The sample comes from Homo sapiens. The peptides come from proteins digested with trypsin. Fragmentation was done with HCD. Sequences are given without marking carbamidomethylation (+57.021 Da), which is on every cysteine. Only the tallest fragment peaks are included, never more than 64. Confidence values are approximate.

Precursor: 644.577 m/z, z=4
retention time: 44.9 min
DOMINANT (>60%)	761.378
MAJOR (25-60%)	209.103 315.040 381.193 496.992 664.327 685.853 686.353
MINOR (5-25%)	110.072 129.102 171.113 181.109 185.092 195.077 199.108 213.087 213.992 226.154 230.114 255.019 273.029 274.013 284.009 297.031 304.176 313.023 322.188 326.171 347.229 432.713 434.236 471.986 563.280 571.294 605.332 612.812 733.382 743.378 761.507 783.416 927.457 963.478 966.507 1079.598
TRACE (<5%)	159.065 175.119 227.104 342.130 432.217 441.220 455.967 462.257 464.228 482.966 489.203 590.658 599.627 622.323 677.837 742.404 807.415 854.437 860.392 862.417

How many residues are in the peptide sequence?
23 amino acid residues.

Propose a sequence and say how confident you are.
KPDAKPEN(deam)FITQIETTPTETASR - 95%

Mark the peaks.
{"761.378": "y7", "381.193": "y7++", "686.353": "b12++ iso1", "685.853": "b12++", "664.327": "y6", "563.280": "y5", "434.236": "y4", "963.478": "y9", "432.713": "b8-NH3++", "612.812": "b11-H2O++", "743.378": "y7-H2O", "733.382": "b13-H2O++", "571.294": "b10++", "226.154": "b2", "342.130": "internal-PEN(deam)", "742.404": "b13++", "175.119": "y1", "862.417": "y8", "441.220": "b8++", "432.217": "b8-H2O++"}

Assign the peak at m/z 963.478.
Peak at m/z 963.478, assigned y9: the last 9 residues (TTPTETASR), charge 1+.

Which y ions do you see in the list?
y1, y4, y5, y6, y7, y8 and y9.